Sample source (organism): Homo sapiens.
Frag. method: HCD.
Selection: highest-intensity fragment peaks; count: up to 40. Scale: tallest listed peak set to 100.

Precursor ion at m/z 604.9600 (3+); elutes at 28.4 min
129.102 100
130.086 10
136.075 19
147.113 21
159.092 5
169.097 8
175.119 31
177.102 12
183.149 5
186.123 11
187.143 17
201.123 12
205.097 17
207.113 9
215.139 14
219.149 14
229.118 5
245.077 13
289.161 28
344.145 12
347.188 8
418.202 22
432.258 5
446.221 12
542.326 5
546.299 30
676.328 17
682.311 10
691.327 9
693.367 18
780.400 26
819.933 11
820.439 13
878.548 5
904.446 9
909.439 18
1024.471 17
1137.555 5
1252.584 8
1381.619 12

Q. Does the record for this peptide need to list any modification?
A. No, none to report.

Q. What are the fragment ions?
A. 175.12 (y1 +R), 289.16 (y2 +N), 418.20 (y3 +E), 546.30 (y4 +K), 693.37 (y5 +F), 347.19 (y5 2+), 780.40 (y6 +S), 909.44 (y7 +E), 1024.47 (y8 +D), 1137.56 (y9 +L), 1252.58 (y10 +D), 1381.62 (y11 +E), 186.12 (b2 +KG), 432.26 (b4 +FV), 676.33 (b6 +ED), 904.45 (b8 +LD), 446.22 (y7-H2O 2+), 682.31 (y11-H2O 2+), 169.10 (b2-NH3), 177.10 (int(GF-CO)), 201.12 (int(VE-CO)), 205.10 (int(GF)), 229.12 (int(VE)), 245.08 (int(ED)), 344.15 (int(VED))

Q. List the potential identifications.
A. KGFVEDLDESFKENR
Est. probability: 90%

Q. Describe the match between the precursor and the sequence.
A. The deviation from the calculated m/z of 604.9636 is -6.0 ppm.

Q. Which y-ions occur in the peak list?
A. y1, y2, y3, y4, y5, y6, y7, y8, y9, y10 and y11.